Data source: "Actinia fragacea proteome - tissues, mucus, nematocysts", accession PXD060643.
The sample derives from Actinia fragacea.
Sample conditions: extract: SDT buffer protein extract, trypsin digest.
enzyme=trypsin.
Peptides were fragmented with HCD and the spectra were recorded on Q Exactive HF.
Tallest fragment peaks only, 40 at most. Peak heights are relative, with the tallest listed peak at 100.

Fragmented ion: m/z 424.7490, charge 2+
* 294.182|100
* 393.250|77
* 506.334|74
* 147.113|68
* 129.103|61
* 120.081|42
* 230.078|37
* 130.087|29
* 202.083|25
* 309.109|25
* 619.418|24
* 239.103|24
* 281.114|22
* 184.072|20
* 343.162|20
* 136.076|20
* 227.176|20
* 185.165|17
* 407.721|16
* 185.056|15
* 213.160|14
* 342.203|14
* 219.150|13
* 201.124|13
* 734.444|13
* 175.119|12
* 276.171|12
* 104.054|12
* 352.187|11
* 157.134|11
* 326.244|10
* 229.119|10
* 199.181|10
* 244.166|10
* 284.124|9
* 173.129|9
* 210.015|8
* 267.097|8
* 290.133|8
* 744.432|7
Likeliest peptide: NDLIVFK - secure, 99%
PTMs: none | Precursor mass error: +3.6 ppm | Explained intensity: 73% | Bonds covered: 6 of 6 | From protein: Uncharacterized protein LOC116295502 (LOC116295502, A0A6P8HV56) | Position in protein: 106-112 | Measured neutral mass: 847.483 Da | Residues the ladder does not order: none
Annotation: 120.081 F immonium; 129.103 y1-H2O; 130.087 y1-NH3; 147.113 y1; 185.165 internal IV-CO; 199.181 internal LI-CO; 201.124 internal DL-CO; 202.083 a2; 213.160 internal IV; 227.176 internal LI; 229.119 internal DL; 230.078 b2; 276.171 y2-H2O; 294.182 y2; 326.244 internal LIV; 342.203 internal DLI; 343.162 b3; 393.250 y3; 506.334 y4; 619.418 y5; 734.444 y6